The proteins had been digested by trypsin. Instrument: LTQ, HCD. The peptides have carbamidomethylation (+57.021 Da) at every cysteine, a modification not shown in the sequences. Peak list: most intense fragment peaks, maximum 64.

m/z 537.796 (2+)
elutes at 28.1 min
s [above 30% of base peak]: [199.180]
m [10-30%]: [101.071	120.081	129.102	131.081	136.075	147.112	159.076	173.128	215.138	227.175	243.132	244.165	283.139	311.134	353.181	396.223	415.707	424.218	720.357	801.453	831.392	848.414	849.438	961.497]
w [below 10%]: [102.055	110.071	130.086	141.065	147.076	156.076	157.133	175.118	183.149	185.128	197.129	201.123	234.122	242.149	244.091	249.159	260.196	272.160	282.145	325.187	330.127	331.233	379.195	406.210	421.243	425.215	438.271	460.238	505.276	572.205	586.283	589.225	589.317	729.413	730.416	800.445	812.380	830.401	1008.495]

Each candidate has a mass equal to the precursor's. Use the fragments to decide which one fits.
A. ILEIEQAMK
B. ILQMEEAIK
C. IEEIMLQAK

B

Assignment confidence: very high, 99%
Assigned peaks: y1 +K = 147.11 | y2 +I = 260.20 | y3 +A = 331.23 | y5 +EE = 589.32 | y6 +M = 720.36 | y7 +Q = 848.41 | y8 +L = 961.50 | b2 +IL = 227.18 | y1-18 = 129.10 | y1-17 = 130.09 | y7-18 = 830.40 | y7-17 = 831.39 | y7-18(2+) = 415.71 | a2 = 199.18 | internal-EEA = 330.13 | imm. Q = 101.07 | imm. E = 102.06